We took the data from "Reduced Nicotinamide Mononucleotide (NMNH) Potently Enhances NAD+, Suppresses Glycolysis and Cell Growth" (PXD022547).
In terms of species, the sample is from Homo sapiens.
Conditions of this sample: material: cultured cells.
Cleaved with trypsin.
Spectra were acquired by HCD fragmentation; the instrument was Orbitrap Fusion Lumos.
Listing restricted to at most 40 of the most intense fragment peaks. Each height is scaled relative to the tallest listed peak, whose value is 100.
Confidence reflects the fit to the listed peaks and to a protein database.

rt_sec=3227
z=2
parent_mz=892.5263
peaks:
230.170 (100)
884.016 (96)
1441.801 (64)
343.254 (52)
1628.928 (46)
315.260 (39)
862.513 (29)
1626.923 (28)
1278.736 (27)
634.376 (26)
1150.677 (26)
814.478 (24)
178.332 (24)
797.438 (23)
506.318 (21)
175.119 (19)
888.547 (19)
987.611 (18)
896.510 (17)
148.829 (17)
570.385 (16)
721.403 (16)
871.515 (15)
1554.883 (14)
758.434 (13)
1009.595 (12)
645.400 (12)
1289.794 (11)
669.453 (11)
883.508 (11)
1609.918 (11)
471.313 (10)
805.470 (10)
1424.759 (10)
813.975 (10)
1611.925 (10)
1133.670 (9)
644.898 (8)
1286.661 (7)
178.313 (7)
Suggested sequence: (tmt)-IYQYVINK(tmt)ER
Reliability: 0.99
Molecular formula: C77[13C]8H136N18[15N]2O21; Monoisotopic mass: 1783.0398 Da; Explained intensity: 65%; Bond coverage: 7 of 9; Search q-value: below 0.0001; From protein: CTP synthase 1 (CTPS1, P17812); Protein positions: 93-102; Precursor neutral mass: 1783.038 Da; Order not fixed by the main ion series: N7-E9
Fragment annotation:
| m/z | ion |
|---|---|
| 175.119 | y1 |
| 888.547 | y5 |
| 987.611 | y6 |
| 1150.677 | y7 |
| 1278.736 | y8 |
| 1441.801 | y9 |
| 721.403 | y9^2 |
| 343.254 | b1 |
| 506.318 | b2 |
| 634.376 | b3 |
| 797.438 | b4 |
| 896.510 | b5 |
| 1009.595 | b6 |
| 805.470 | b9^2 |
| 758.434 | y4-NH3 |
| 871.515 | y5-NH3 |
| 315.260 | a1 |
| 884.016 | parent-NH3^2 |
| 230.170 | cleaved tag |